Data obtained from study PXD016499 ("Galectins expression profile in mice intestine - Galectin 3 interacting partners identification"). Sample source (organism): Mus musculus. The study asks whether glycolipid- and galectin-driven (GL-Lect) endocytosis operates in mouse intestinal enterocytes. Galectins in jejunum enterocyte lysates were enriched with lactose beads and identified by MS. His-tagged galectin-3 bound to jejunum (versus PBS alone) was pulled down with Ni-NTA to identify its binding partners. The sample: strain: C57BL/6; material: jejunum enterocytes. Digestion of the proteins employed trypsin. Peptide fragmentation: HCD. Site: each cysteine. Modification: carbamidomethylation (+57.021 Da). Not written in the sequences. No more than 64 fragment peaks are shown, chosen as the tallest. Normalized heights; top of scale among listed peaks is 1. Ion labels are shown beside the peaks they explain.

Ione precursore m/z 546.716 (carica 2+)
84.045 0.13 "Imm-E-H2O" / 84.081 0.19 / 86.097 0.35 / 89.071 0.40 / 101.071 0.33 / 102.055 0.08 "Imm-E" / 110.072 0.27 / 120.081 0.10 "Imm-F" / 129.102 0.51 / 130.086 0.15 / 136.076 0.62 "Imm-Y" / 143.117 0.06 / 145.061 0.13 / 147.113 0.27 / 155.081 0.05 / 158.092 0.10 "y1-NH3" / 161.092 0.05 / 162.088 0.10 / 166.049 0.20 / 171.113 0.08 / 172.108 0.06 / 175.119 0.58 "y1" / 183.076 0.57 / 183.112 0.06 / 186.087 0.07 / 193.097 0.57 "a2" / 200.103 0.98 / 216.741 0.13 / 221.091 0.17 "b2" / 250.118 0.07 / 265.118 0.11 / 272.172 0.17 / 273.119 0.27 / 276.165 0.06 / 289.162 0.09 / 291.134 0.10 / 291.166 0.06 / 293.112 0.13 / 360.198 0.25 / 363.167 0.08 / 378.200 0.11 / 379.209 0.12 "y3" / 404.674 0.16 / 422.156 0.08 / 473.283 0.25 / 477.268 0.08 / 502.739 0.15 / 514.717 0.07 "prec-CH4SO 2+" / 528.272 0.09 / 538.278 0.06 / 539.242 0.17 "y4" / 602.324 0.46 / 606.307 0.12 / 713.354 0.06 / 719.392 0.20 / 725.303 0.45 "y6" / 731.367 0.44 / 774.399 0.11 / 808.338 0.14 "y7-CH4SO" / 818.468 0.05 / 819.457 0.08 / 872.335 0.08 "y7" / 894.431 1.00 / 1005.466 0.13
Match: GYM(ox)GECGFR
Assignment confidence: very strong, 99%
Modifications: oxidation on M3
Intensity explained: 25%
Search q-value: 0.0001
Neutral mass: 1091.417 Da
Residues the ladder does not order: G1-Y2, G4-E5, G7-F8
Likely interfering peptide: AQYEEIANR (2+, m/z 547.27): b2 200.103, y2 289.162, y3 360.198, b3 363.167, y4 473.283, y5 602.324, y6 731.367, y7 894.431